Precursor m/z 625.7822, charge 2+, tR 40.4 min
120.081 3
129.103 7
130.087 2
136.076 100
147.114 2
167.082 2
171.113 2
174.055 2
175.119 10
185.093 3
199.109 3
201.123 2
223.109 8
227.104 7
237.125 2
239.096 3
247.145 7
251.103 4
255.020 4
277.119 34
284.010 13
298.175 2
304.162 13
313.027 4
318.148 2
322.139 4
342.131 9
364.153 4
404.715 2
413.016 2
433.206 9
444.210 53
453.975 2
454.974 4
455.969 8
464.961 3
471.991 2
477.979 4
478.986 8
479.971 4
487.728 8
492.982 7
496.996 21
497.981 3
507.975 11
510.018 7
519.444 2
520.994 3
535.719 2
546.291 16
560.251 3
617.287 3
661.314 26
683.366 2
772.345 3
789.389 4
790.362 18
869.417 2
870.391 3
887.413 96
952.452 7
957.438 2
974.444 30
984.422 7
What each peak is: y1 175.119 | y2 304.162 | y3 433.206 | y4 546.291 | y5 661.314 | y6 790.362 | y7 887.413 | y7 2+ 444.210 | y8 974.444 | y8 2+ 487.728 | b2 277.119 | b3 364.153 | y6-H2O 772.345 | y7-NH3 870.391 | y9-H2O 2+ 560.251 | internal SP-H2O 167.082 | internal SP 185.093 | internal PE-CO 199.109 | internal YS-CO 223.109 | internal PE 227.104 | internal YS 251.103 | internal PED 342.131 | immonium Y 136.076
Match: (ac)-AYSPEDLEER
How sure: high, 99%
Mods: acetylation on the N-terminus; Molecular formula: C53H79N13O22; Precursor mass error: +2.9 ppm; Share of listed intensity explained: 71%; From protein: Gem-associated protein 6 (GEMIN6, Q8WXD5); Location: 93-102; Observed mass: 1249.550 Da; Order not shown by the fragments: A1-Y2

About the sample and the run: Origin (species): Homo sapiens. The proteins were cleaved with trypsin. Fragmentation type: HCD.